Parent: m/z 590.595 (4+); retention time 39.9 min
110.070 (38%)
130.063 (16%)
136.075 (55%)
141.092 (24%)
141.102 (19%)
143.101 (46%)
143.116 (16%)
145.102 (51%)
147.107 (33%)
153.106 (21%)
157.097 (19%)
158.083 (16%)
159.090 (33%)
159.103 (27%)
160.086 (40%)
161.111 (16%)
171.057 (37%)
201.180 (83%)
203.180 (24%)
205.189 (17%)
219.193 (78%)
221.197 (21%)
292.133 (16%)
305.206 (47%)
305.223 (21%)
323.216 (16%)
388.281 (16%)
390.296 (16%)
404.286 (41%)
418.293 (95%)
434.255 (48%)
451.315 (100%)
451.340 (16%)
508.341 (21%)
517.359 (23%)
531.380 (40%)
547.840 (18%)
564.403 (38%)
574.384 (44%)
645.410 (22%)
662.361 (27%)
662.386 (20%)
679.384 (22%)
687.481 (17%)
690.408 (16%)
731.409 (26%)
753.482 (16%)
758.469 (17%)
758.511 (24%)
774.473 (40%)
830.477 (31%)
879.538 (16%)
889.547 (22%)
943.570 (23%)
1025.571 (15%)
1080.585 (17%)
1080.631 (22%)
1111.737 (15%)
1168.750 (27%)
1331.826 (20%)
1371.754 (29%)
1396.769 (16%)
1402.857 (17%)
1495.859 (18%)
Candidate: [iTRAQ8plex]-VLGLAMVPGHHIVSIEVQR, probability 0.99
Modified residues: an iTRAQ 8-plex tag on the N-terminus
Intensity explained: 18%
Taxon: Mus musculus
Order not fixed by the main ion series: P8-H10, S14-R19
Peaks accounted for: y6+ 731.41, y7+ 830.48, y8+ 943.57, y9+ 1080.63, y12+ 1371.75, b1+ 404.29, b2+ 517.36, b3+ 574.38, b4+ 687.48, b5+ 758.51, b6+ 889.55, imm(H) 110.07

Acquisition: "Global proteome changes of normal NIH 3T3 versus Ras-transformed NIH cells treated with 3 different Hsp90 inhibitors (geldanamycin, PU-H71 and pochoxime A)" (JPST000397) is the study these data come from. Organism: Mus musculus. Recorded for this sample: material: cultured fibroblast cells; time: 24 h treatment; medium: DMEM with 10% fetal bovine serum; mixed in run: normal NIH-3T3 and Ras-transformed NIH-3T3 cells treated with vehicle (DMSO), geldanamycin, PU-H71 or pochoxime A. The peptides come from proteins digested with trypsin. The peptides were measured on TripleTOF 5600.